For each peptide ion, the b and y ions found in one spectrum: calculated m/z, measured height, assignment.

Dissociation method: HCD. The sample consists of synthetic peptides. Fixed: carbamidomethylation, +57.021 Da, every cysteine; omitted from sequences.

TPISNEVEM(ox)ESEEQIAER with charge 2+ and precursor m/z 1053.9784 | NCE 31
175.119; 53 (y(1)+)
199.108; 87 (b(2)+)
304.162; 31 (y(2)+)
312.192; 71 (b(3)+)
375.199; 100 (y(3)+)
399.224; 35 (b(4)+)
488.283; 36 (y(4)+)
513.267; 22 (b(5)+)
616.341; 47 (y(5)+)
642.309; 79 (b(6)+)
741.378; 33 (b(7)+)
745.384; 38 (y(6)+)
870.420; 19 (b(8)+)
874.427; 28 (y(7)+)
961.458; 84 (y(8)+)
1003.455; 16 (y(17)++)
1090.501; 62 (y(9)+)
1146.498; 13 (b(10)+)
1237.536; 43 (y(10)+)
1366.579; 85 (y(11)+)
1465.647; 45 (y(12)+)
1708.733; 14 (y(14)+)
1732.758; 47 (b(15)+)
1795.765; 33 (y(15)+)
1908.849; 7 (y(16)+)

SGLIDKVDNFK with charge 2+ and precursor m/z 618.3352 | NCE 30
145.061; 5 (b(2)+)
147.113; 48 (y(1)+)
258.145; 98 (b(3)+)
294.181; 16 (y(2)+)
357.213; 3 (b(7)++)
371.229; 14 (b(4)+)
375.711; 5 (y(6)++)
408.224; 33 (y(3)+)
433.224; 8 (y(7)++)
471.748; 2 (b(9)++)
486.256; 11 (b(5)+)
489.766; 56 (y(8)++)
523.251; 24 (y(4)+)
546.308; 34 (y(9)++)
574.819; 27 (y(10)++)
614.351; 4 (b(6)+)
622.320; 33 (y(5)+)
713.419; 13 (b(7)+)
750.414; 34 (y(6)+)
828.446; 18 (b(8)+)
865.441; 100 (y(7)+)
942.489; 14 (b(9)+)
978.525; 46 (y(8)+)
1089.557; 9 (b(10)+)
1091.609; 3 (y(9)+)

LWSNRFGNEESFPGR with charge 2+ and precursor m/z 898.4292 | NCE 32
175.119; 80 (y(1)+)
300.171; 40 (b(2)+)
329.193; 100 (y(3)+)
476.262; 20 (y(4)+)
563.294; 100 (y(5)+)
657.347; 40 (b(5)+)
692.336; 40 (y(6)+)
992.443; 60 (y(9)+)
1104.522; 40 (b(9)+)
1139.512; 80 (y(10)+)
1233.565; 40 (b(10)+)
1467.665; 40 (b(12)+)

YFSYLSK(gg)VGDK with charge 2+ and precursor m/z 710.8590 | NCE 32
147.113; 22 (y(1)+)
311.139; 33 (b(2)+)
319.161; 16 (y(3)+)
398.171; 12 (b(3)+)
418.230; 23 (y(4)+)
660.367; 23 (y(5)+)
747.400; 58 (y(6)+)
860.484; 41 (y(7)+)
1023.547; 38 (y(8)+)
1110.579; 100 (y(9)+)
1257.647; 15 (y(10)+)

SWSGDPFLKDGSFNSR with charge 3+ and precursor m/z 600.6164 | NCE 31
175.119; 4 (y(1)+)
262.151; 2 (y(2)+)
274.119; 34 (b(2)+)
361.151; 3 (b(3)+)
376.194; 2 (y(3)+)
455.723; 4 (y(8)++)
512.265; 5 (y(9)++)
523.262; 3 (y(4)+)
585.799; 6 (y(10)++)
610.294; 2 (y(5)+)
634.325; 91 (y(11)++)
667.316; 16 (y(6)+)
691.839; 4 (y(12)++)
720.349; 11 (y(13)++)
763.865; 100 (y(14)++)
782.343; 27 (y(7)+)
910.438; 21 (y(8)+)
1023.522; 9 (y(9)+)
1170.590; 3 (y(10)+)
1267.643; 1 (y(11)+)

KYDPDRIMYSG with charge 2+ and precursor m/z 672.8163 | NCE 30
163.071; 11 (y(2)+)
292.166; 9 (b(2)+)
326.135; 7 (y(3)+)
407.193; 39 (b(3)+)
510.253; 11 (b(8)++)
591.784; 15 (b(9)++)
619.272; 2 (b(5)+)
635.300; 9 (b(10)++)
726.360; 11 (y(6)+)
888.457; 4 (b(7)+)
938.440; 100 (y(8)+)
1019.498; 9 (b(8)+)
1053.467; 35 (y(9)+)
1182.561; 4 (b(9)+)
1216.530; 33 (y(10)+)

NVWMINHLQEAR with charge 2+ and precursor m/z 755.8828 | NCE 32
175.119; 28 (y(1)+)
214.119; 74 (b(2)+)
246.156; 52 (y(2)+)
375.199; 15 (y(3)+)
377.204; 6 (y(6)++)
400.198; 99 (b(3)+)
434.225; 10 (y(7)++)
490.767; 15 (y(8)++)
503.257; 33 (y(4)+)
531.238; 27 (b(4)+)
556.287; 23 (y(9)++)
616.341; 38 (y(5)+)
644.323; 5 (b(5)+)
649.327; 60 (y(10)++)
698.861; 7 (y(11)++)
753.400; 46 (y(6)+)
867.443; 100 (y(7)+)
895.424; 6 (b(7)+)
980.527; 81 (y(8)+)
1008.508; 2 (b(8)+)
1111.568; 71 (y(9)+)
1136.567; 4 (b(9)+)
1265.609; 4 (b(10)+)
1297.647; 56 (y(10)+)